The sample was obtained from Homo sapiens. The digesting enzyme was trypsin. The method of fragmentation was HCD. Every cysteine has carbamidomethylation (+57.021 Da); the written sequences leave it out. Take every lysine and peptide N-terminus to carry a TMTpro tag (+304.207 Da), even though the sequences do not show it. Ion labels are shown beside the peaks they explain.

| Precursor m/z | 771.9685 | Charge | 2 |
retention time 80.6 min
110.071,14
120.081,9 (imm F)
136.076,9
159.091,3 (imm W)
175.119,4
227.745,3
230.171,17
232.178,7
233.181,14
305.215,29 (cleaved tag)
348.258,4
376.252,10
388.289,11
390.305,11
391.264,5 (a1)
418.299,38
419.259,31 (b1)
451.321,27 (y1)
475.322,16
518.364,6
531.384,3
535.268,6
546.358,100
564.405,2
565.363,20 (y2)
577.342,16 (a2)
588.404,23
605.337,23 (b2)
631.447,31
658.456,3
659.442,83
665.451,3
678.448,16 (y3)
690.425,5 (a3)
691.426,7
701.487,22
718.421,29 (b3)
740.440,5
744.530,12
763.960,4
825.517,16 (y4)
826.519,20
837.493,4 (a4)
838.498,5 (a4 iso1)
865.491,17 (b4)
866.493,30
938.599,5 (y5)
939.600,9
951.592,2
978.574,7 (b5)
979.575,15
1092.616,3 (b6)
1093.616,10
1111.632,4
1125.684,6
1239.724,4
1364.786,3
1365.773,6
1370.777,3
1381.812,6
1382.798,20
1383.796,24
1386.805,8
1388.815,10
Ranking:
1. NWLFLNK, 99%
Source protein: Ubiquitin carboxyl-terminal hydrolase 32 (USP32, Q8NFA0) | Location: 148-154 | Protein's organism: Homo sapiens | Precursor neutral mass: 1541.922 Da